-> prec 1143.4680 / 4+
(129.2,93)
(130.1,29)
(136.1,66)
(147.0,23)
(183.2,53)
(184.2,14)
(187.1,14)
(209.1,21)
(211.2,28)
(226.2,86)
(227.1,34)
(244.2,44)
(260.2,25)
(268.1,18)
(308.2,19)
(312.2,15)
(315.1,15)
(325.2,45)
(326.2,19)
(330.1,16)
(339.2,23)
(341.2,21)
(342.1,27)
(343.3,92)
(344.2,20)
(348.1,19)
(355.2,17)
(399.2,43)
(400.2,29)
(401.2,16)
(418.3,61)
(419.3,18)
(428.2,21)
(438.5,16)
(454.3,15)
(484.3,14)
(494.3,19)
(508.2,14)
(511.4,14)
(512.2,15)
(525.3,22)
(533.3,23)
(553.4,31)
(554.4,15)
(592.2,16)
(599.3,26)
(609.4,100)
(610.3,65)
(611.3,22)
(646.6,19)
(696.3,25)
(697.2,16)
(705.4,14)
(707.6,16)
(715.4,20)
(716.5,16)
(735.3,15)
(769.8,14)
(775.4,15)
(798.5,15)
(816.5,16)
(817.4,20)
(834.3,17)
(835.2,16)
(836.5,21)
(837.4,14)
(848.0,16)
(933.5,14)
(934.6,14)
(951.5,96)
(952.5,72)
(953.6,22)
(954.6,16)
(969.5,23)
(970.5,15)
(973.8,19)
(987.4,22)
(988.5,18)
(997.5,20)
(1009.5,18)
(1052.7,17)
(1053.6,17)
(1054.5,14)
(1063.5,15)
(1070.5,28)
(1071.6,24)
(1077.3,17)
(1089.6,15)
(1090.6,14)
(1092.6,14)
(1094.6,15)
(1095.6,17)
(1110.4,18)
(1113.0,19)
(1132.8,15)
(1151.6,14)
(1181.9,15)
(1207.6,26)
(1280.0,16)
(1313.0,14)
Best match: KDVPLGPEDPKEEDGS[Phospho]FDYS[Phospho]DEDNKPLQGS[Phospho]QTS[Phospho]LDGTIK
Confidence in the match: 45%
Also possible: KDVPLGPEDPKEEDGS[Phospho]FDYS[Phospho]DEDNKPLQGS[Phospho]QT[Phospho]SLDGTIK, probability 10%; KDVPLGPEDPKEEDGS[Phospho]FDY[Phospho]SDEDNKPLQGS[Phospho]QTS[Phospho]LDGTIK, probability 10%; KDVPLGPEDPKEEDGS[Phospho]FDYS[Phospho]DEDNKPLQGSQT[Phospho]S[Phospho]LDGTIK, probability 10%
The fragments leave the site open.
Observed mass: 4569.843 Da
Labelled peaks for the first candidate: y1 (147.0); y2 (260.2); y4 (418.3); y5 (533.3); b2 (244.2); b3 (343.3); b5 (553.4); b8 (836.5); b9 (951.5); b14^2+ (775.4); y1-18 (129.2); y7-98 (715.4); y8-98 (816.5); b2-18 (226.2); b3-18 (325.2); b18-98^2+ (969.5); b9-18 or y23^3+ (933.5); Y immonium (136.1); y4 isotope (419.3); b5 isotope (554.4); b8 isotope (837.4); b9 isotope (952.5)

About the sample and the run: The sample is from Mus musculus. Instrument = Orbitrap Fusion Lumos. Fragments were measured at unit resolution, so match them within 0.5 m/z.